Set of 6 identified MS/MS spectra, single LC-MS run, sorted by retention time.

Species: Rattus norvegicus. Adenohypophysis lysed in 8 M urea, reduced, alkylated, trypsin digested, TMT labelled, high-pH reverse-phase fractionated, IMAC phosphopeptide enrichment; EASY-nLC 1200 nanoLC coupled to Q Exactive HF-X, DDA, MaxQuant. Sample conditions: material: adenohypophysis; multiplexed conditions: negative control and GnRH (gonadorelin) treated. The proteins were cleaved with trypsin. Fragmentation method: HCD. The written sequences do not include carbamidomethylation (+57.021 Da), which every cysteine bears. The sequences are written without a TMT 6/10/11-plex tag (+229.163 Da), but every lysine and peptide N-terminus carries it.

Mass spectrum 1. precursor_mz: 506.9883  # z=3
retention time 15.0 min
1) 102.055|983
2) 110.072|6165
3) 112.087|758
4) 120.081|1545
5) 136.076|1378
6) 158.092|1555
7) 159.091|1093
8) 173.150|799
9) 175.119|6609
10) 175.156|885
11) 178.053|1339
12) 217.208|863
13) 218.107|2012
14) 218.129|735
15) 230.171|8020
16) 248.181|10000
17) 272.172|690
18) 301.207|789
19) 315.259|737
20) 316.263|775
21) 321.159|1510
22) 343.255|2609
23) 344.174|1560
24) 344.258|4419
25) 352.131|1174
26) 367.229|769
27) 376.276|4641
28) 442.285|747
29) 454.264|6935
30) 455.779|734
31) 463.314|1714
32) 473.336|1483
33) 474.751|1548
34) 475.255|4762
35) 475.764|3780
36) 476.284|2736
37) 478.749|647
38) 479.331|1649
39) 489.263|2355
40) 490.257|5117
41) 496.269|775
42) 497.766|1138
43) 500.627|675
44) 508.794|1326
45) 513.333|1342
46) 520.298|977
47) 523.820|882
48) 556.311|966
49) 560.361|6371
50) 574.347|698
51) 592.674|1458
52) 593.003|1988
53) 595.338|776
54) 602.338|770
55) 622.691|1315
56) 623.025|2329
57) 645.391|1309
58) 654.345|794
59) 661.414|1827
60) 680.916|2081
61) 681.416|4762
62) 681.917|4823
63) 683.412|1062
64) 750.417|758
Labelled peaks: {"376.276": "y1", "473.336": "y2", "574.347": "y6++", "301.207": "b1", "602.338": "b4", "523.820": "b6++", "102.055": "Imm-E", "230.171": "cleaved tag"}
ID: AATESKPK
Posterior probability: 0.90
PTMs: only the fixed ones
Protein: Microtubule-associated protein 1B (Map1b, P15205)
Order taken from the database: T3-E4, S5-K6

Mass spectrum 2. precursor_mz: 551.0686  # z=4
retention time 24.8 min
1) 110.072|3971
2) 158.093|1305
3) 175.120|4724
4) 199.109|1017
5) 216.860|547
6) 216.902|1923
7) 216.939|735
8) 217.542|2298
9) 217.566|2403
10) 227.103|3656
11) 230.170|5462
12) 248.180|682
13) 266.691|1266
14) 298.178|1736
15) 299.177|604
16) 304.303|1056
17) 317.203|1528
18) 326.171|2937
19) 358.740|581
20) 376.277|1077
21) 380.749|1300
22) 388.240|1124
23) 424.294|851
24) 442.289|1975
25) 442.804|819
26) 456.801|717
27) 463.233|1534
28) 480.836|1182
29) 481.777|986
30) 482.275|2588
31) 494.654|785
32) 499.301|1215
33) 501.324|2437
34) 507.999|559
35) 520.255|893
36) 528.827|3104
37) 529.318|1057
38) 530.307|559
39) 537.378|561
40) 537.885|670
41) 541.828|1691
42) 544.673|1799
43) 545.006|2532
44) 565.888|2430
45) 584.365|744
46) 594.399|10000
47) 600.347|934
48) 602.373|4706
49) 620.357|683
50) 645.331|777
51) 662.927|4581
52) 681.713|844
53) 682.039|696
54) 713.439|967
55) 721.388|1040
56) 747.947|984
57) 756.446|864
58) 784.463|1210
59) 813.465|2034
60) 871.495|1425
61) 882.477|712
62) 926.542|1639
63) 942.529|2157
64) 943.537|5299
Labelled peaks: {"376.277": "y1", "266.691": "y2++", "380.749": "y4++", "481.777": "y6++", "645.331": "y9++", "358.740": "b2++", "456.801": "b4++", "620.357": "b7++", "721.388": "b9++", "230.170": "cleaved tag"}
ID: KEPVPDDSDLDRK
Posterior probability: 0.90
PTMs: only the fixed ones
Order taken from the database: K1-E2, P3-V4, P5-D7, S8-D9, L10-D11

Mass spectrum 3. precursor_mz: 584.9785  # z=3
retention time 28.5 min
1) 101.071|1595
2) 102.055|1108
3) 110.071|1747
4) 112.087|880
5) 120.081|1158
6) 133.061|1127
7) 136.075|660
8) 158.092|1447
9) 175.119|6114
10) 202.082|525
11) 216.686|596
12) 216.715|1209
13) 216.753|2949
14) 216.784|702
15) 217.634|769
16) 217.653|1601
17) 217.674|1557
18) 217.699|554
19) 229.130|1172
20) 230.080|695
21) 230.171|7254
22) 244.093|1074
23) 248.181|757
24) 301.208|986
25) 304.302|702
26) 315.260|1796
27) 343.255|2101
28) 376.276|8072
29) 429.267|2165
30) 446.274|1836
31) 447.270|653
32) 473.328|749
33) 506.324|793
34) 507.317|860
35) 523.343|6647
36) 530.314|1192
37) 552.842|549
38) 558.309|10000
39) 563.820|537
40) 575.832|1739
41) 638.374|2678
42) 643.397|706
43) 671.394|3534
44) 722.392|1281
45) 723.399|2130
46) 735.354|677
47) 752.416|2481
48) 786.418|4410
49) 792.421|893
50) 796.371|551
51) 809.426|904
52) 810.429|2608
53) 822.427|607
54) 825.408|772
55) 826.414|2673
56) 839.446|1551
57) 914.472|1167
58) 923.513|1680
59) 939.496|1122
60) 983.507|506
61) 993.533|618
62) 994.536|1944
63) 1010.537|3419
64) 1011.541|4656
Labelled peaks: {"376.276": "y1", "523.343": "y2", "638.374": "y3", "752.416": "y4", "839.446": "y5", "301.208": "b1", "429.267": "b2", "558.309": "b3", "671.394": "b4", "786.418": "b5", "914.472": "b6", "506.324": "y2-NH3", "822.427": "y5-NH3", "983.507": "b7-H2O", "530.314": "a3", "643.397": "a4", "101.071": "Imm-Q", "102.055": "Imm-E", "120.081": "Imm-F", "230.171": "cleaved tag"}
ID: AQEIDQSNDFK
Posterior probability: 0.99
PTMs: only the fixed ones
Protein: Isovaleryl-CoA dehydrogenase, mitochondrial (Ivd, P12007)
Order taken from the database: none

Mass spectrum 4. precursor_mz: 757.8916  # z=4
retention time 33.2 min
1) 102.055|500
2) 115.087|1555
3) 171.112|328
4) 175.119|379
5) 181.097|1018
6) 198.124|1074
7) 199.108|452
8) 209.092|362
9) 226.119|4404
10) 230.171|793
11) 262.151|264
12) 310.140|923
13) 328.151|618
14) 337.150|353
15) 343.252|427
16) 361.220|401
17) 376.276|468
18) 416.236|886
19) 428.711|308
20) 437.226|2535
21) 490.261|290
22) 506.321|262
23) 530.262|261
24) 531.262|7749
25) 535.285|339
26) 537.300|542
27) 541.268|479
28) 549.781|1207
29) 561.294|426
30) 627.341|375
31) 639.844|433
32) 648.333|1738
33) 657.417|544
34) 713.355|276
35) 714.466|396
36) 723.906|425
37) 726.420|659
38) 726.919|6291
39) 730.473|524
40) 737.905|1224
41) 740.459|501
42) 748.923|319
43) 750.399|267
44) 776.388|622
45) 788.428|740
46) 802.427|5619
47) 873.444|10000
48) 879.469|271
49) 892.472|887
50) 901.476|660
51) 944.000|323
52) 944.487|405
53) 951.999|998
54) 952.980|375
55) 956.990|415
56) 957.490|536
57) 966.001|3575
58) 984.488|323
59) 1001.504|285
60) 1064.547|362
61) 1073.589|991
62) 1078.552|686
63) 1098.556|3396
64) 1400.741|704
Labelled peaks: {"175.119": "y1", "262.151": "y2", "361.220": "y3", "490.261": "y4", "648.333": "y6", "776.388": "y7", "873.444": "y8", "437.226": "y8++", "1001.504": "y9", "1098.556": "y10", "549.781": "y10++", "713.355": "y13++", "416.236": "b2", "531.262": "b3", "639.844": "b9++", "737.905": "b11++", "802.427": "b12++", "535.285": "b12+++", "901.476": "b14++", "966.001": "b15++", "1078.552": "b17++", "428.711": "y8-NH3++", "541.268": "y10-NH3++", "892.472": "b14-H2O++", "956.990": "b15-H2O++", "957.490": "b15-NH3++", "171.112": "PT-CO internal", "181.097": "PT-H2O internal", "198.124": "PQ-CO internal", "199.108": "PT internal", "226.119": "PQ internal", "310.140": "EPT-H2O internal", "328.151": "EPT internal", "102.055": "Imm-E", "230.171": "cleaved tag"}
ID: ADDPHFRPLPVEPTEPQPQSAEVSR
Posterior probability: 0.99
PTMs: only the fixed ones
Protein: Rab effector Noc2 (Rph3al, O54880)
Order taken from the database: A1-D2, P4-L9, P10-V11, P13-T14, S20-A21

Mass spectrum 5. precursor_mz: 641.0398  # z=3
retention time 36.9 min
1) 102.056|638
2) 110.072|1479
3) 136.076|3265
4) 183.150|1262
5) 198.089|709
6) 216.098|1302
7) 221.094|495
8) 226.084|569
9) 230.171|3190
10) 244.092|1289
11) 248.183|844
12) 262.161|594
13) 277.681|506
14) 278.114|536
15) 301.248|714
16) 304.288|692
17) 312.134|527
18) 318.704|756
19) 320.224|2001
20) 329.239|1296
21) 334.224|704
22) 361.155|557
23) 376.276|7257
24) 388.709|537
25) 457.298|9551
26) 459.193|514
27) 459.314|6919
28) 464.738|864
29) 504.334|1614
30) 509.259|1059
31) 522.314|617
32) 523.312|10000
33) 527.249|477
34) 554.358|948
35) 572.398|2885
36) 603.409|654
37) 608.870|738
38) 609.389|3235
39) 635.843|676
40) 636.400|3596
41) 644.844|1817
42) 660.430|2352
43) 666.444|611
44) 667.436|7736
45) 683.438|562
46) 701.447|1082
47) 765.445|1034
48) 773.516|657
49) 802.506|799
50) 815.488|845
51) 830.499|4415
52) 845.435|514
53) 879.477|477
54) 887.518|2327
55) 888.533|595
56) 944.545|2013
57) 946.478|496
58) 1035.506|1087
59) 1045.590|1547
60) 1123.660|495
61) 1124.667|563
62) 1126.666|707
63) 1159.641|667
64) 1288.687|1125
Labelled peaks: {"376.276": "y1", "504.334": "y2", "603.409": "y3", "660.430": "y4", "773.516": "y5", "1035.506": "b8", "845.435": "b6-H2O", "946.478": "b7-H2O", "102.056": "Imm-E", "230.171": "cleaved tag"}
ID: TSQETSTALLGVQK
Posterior probability: 0.90
PTMs: only the fixed ones
Order taken from the database: T1-A8
Likely interfering peptide: VQPIYGGTNEIM(ox)K, 3+, precursor 642.03. Ions: b2 457.298, y2 523.312, y3 636.400, b4 667.436, y4 765.445, b5 830.499, b6 887.518, b7 944.545, b8 1045.590, b9 1159.641, b10 1288.687

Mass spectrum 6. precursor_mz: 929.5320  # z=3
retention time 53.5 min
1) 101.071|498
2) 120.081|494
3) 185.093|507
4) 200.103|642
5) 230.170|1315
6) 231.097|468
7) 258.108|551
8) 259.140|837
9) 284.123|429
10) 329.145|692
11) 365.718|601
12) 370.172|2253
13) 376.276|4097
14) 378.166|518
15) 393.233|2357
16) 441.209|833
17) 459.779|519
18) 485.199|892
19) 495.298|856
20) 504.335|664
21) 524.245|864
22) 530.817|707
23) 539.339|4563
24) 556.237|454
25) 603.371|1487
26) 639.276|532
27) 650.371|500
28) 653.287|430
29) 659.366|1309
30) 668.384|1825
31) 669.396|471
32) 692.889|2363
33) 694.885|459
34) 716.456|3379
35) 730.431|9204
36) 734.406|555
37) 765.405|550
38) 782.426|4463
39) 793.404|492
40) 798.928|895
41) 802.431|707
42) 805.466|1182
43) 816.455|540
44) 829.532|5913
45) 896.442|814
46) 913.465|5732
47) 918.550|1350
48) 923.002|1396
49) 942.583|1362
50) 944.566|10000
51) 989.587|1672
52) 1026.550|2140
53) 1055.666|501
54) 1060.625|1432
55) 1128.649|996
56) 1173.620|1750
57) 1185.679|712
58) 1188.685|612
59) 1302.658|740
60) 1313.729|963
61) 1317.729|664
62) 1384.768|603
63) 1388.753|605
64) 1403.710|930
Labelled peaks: {"376.276": "y1", "504.335": "y2", "730.431": "y4", "365.718": "y4++", "942.583": "y6", "1055.666": "y7", "805.466": "b5", "918.550": "b6", "989.587": "b7", "1060.625": "b8", "1188.685": "b9", "1317.729": "b10", "1388.753": "b11", "329.145": "AQE internal", "101.071": "Imm-Q", "120.081": "Imm-F", "230.170": "cleaved tag"}
ID: FLSEVLAAQEAQSQLLVPEQK
Posterior probability: 0.99
PTMs: only the fixed ones
Protein: Inositol polyphosphate 5-phosphatase OCRL (Ocrl, D3ZGS3)
Order taken from the database: F1-V5, Q12-Q14, L16-V17, P18-E19
Likely interfering peptide: YPLIIDPSGQATEFIMNEYK, 3+, precursor 929.83. Ions: y2 539.339, b3 603.371, y3 668.384, b4 716.456, y4 782.426, y5 913.465, b6 944.566, y6 1026.550, b8 1128.649, y7 1173.620, b9 1185.679, y8 1302.658, b10 1313.729, b11 1384.768, y9 1403.710